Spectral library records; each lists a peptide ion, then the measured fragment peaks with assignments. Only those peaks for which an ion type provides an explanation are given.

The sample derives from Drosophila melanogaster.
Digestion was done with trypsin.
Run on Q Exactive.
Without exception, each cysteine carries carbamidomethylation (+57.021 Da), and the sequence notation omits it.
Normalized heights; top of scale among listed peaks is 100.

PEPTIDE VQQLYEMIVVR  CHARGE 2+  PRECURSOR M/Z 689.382
101.071(10) "imm Q";
136.076(14) "imm Y";
175.119(16) "y1";
200.140(2) "a2";
211.108(19) "b2-NH3";
214.155(6) "int QL-CO";
228.135(51) "b2";
242.150(5) "int QL";
249.161(2) "int LY-CO";
257.124(6) "int QQ";
261.090(1) "int EM";
274.188(8) "y2";
277.155(1) "int LY";
293.114(6) "int YE";
339.167(5) "b3-NH3";
356.193(26) "b3";
373.256(15) "y3";
388.187(2) "int LYE-H2O";
405.213(2) "int QLY";
406.197(1) "int LYE";
424.156(1) "int YEM";
469.275(4) "b4";
486.341(13) "y4";
617.382(27) "y5";
631.341(7) "y10-NH3^2";
728.410(2) "y6-H2O";
746.424(41) "y6";
909.486(91) "y7";
1022.572(60) "y8";
1150.627(100) "y9";
1260.672(17) "y10-H2O";
1261.655(9) "y10-NH3"
P(correct): 99%

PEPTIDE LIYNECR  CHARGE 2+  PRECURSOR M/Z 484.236
112.088(3) "imm R-NH3";
133.043(51) "imm C(cam)";
136.076(19) "imm Y";
158.092(8) "y1-NH3";
175.119(53) "y1";
199.180(100) "a2";
227.176(21) "b2";
335.151(32) "y2";
464.193(5) "y3";
578.234(29) "y4";
741.298(97) "y5"
P(correct): 99%

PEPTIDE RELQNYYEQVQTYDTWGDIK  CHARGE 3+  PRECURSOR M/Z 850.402
101.071(30) "imm Q";
102.056(6) "imm E";
129.102(14) "y1-H2O";
130.086(6) "y1-NH3";
136.076(100) "imm Y";
147.113(11) "y1";
260.196(14) "y2";
293.112(14) "int YE";
421.171(14) "int YEQ";
432.246(10) "y4";
548.753(12) "b8^2";
604.781(9) "y10-H2O^2";
612.785(14) "b9^2";
641.336(16) "b5";
804.389(63) "b6";
834.385(19) "y7";
967.459(30) "b7";
997.452(32) "y8";
1096.500(19) "b8";
1097.498(25) "b8 isotope";
1224.555(45) "b9";
1226.565(21) "y10"
P(correct): 99%

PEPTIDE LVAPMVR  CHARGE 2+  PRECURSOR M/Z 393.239
112.087(5) "imm R-NH3";
158.092(9) "y1-NH3";
175.119(73) "y1";
185.165(93) "a2";
213.159(40) "b2";
405.227(14) "y3";
502.279(73) "y4";
556.288(6) "y5-NH3";
573.319(100) "y5";
672.383(16) "y6"
P(correct): 99%